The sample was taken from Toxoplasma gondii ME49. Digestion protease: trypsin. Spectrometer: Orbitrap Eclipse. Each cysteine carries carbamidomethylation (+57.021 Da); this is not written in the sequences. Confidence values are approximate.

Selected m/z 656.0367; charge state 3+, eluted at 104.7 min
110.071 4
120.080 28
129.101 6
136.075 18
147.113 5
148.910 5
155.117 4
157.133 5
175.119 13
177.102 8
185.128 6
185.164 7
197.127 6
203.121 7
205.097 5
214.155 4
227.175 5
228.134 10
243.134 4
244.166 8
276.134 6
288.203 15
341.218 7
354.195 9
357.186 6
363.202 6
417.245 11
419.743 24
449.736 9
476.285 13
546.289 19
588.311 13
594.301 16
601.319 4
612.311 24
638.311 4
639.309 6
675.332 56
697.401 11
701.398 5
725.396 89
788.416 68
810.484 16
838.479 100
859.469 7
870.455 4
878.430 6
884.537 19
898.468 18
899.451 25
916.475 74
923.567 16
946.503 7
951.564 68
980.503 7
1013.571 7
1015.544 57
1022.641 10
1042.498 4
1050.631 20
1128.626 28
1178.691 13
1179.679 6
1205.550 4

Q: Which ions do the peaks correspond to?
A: 175.119 -> y1 +R, 288.203 -> y2 +L, 417.245 -> y3 +E, 546.289 -> y4 +E, 675.332 -> y5 +E, 788.416 -> y6 +I, 916.475 -> y7 +Q, 1015.544 -> y8 +V, 1128.626 -> y9 +L, 357.186 -> b3 +RAE, 612.311 -> b6 +PAS, 725.396 -> b7 +L, 363.202 -> b7^2, 838.479 -> b8 +L, 419.743 -> b8^2, 951.564 -> b9 +L, 476.285 -> b9^2, 1050.631 -> b10 +V, 1178.691 -> b11 +Q, 898.468 -> y7-18, 899.451 -> y7-17, 449.736 -> y7-18^2, 594.301 -> b6-18, 354.195 -> b7-18^2, 697.401 -> a7, 810.484 -> a8, 923.567 -> a9, 1022.641 -> a10, 227.175 -> int(LL), 228.134 -> int(VQ), 243.134 -> int(IE), 341.218 -> int(LVQ)

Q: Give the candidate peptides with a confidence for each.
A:
1. RAEPASLLLVQIEEELR	99%

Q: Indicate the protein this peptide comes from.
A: Signal peptidase (TGME49_214090, S8EZH5), residues 1194 to 1210.

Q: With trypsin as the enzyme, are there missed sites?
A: Count: 1. Location: after R1.

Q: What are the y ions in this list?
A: y1, y2, y3, y4, y5, y6, y7, y8 and y9.

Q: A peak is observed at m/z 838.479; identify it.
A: m/z 838.479 = b8; the first 8 residues (RAEPASLL), charge 1+.